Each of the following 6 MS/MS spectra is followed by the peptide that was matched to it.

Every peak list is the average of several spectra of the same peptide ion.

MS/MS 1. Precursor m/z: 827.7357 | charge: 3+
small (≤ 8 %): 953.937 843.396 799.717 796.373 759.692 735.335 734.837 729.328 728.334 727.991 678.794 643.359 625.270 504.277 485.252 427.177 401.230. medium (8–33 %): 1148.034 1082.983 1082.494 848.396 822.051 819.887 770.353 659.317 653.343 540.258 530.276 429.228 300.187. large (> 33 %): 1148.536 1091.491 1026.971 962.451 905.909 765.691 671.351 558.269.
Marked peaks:
  659.317 y5
  796.373 y6 +H
  734.837 y12^2
  770.353 y13^2 +A
  819.887 y14^2 +V
  848.396 y15^2 +G
  905.909 y16^2 +N(deam)
  962.451 y17^2 +L
  1026.971 y18^2 +E
  1091.491 y19^2 +E
  727.991 y19^3
  1148.034 y20^2 +I
  765.691 y20^3
  300.187 b3 +SVI
  429.228 b4 +E
  558.269 b5 +E
  671.351 b6 +L
  843.396 b8 +N(deam)G
  953.937 y17-17^2
  1082.494 y19-18^2
  1082.983 y19-17^2
  540.258 b5-18
  653.343 b6-18
  401.230 a4
  530.276 a5
  643.359 a6
  822.051 p-17^3
  485.252 internal IEEL
  728.334 y19^3 iso1
  735.335 y12^2 iso1
  1148.536 y20^2 iso1
Putative peptide: SVIEELN(deam)GVALLSEDDHPNLC(cam)R
How sure: confident, 99%
PTMs: deamidation on N7 and carbamidomethylation on C21
Molecular formula: C104H169N29O39S
Bonds covered: 11 of 21

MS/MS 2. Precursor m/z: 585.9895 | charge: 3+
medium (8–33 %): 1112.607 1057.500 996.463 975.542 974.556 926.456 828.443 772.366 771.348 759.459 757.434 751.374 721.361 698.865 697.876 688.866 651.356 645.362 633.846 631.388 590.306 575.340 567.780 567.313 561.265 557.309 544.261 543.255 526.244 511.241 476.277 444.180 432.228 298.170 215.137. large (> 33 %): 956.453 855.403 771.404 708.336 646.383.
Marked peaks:
  476.277 y4
  575.340 y5 +V
  646.383 y6 +A
  759.459 y7 +L
  974.556 y9 +NT
  697.876 y12^2 +PWH
  771.404 y13^2 +F
  215.137 b2 +TL
  688.866 y12-18^2
Putative peptide: TLFPWHNTLAVSLTR
How sure: confident, 99%
PTMs: none
Molecular formula: C82H126N22O21
Bonds covered: 7 of 14

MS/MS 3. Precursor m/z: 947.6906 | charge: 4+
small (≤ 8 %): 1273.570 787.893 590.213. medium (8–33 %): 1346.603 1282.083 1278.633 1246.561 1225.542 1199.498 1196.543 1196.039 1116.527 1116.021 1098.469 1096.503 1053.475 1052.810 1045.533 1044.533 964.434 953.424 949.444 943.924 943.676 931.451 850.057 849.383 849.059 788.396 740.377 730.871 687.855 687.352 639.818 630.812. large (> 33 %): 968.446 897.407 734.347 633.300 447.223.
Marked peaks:
  447.223 y4
  633.300 y5 +W
  734.347 y6 +T
  897.407 y7 +Y
  968.446 y8 +A
  1096.503 y9 +Q
  1225.542 y10 +E
  1098.469 y19^2
  931.451 b8
  1044.533 b9 +I
  1278.633 b11 +FS
  639.818 b11^2
  1116.021 b20^2
  1196.039 b21^2 +C(cam)
  1246.561 b22^2 +T
  1282.083 b23^2 +A
  1346.603 b24^2 +E
  964.434 b26^3 +QA
  630.812 b11-18^2
  687.352 b12-18^2
  730.871 b13-18^2
  787.893 b14-18^2
  1273.570 b23-17^2
  788.396 b14-18^2 iso1
  1045.533 b9 iso1
  1116.527 b20^2 iso1
  1196.543 b21^2 iso1
Putative peptide: SSFNERPIIFSLSNPTSHSEC(cam)TAEQAYTWSQGR
How sure: fairly confident, 90%
PTMs: carbamidomethylation on C21
Molecular formula: C163H243N47O56S
Bonds covered: 14 of 32

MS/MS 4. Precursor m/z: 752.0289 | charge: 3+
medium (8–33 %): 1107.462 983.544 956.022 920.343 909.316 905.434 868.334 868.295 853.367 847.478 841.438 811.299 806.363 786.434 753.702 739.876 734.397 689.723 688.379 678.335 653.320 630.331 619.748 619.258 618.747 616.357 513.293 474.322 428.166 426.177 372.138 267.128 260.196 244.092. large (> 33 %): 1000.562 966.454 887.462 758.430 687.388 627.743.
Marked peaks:
  260.196 y2 +LK
  616.357 y5 +LEN
  687.388 y6 +A
  758.430 y7 +A
  887.462 y8 +E
  1000.562 y9 +I
  868.334 b8
  983.544 y9-17
  1107.462 b11-18
Putative peptide: TSTNSFDDGLSEIEAALENLK
How sure: fairly confident, 90%
PTMs: none
Molecular formula: C95H152N24O39
Bonds covered: 7 of 20

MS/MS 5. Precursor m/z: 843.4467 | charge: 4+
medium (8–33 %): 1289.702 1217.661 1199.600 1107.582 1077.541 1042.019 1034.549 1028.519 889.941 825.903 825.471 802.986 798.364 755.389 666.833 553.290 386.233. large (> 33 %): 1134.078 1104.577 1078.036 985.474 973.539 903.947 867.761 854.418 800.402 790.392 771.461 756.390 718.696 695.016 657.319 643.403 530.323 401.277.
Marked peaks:
  401.277 y3 +ILR
  530.323 y4 +E
  643.403 y5 +I
  771.461 y6 +Q
  386.233 y6^2
  973.539 y8 +MA
  1104.577 y9 +M
  1217.661 y10 +L
  790.392 b15^2
  825.903 b16^2 +A
  854.418 b17^2 +G
  903.947 b18^2 +V
  985.474 b19^2 +Y
  657.319 b19^3
  1042.019 b20^2 +I
  695.016 b20^3
  1077.541 b21^2 +A
  718.696 b21^3
  1134.078 b22^2 +L
  756.390 b22^3
  1199.600 b23^2 +M
  1028.519 b29^3
  825.471 y7-17
Putative peptide: STRPEGDLGPLHAFTAGVYIALMMAQIEILR
How sure: fairly confident, 90%
PTMs: none
Molecular formula: C151H244N40O43S2
Bonds covered: 14 of 30

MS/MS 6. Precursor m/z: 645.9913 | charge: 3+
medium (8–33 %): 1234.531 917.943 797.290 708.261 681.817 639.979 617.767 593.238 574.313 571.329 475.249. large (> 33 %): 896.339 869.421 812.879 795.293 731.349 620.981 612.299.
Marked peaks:
  593.238 y5
  708.261 y6 +D
  795.293 y7 +S
  896.339 y8 +T
  1234.531 y11 +PQL
  617.767 y11^2
  681.817 y12^2 +K
  731.349 y13^2 +V
  812.879 y14^2 +Y
  869.421 y15^2 +I
  917.943 y16^2 +P
  612.299 y16^3
  475.249 b4
  574.313 b5 +V
  571.329 b10^2
  639.979 p-18^3
Putative peptide: TPIYVKPQLTSDSGNC(cam)R
How sure: confident, 99%
PTMs: carbamidomethylation on C16
Molecular formula: C82H134N24O28S
Bonds covered: 10 of 16

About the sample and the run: The specimen is from Zea mays. The method of fragmentation was CID.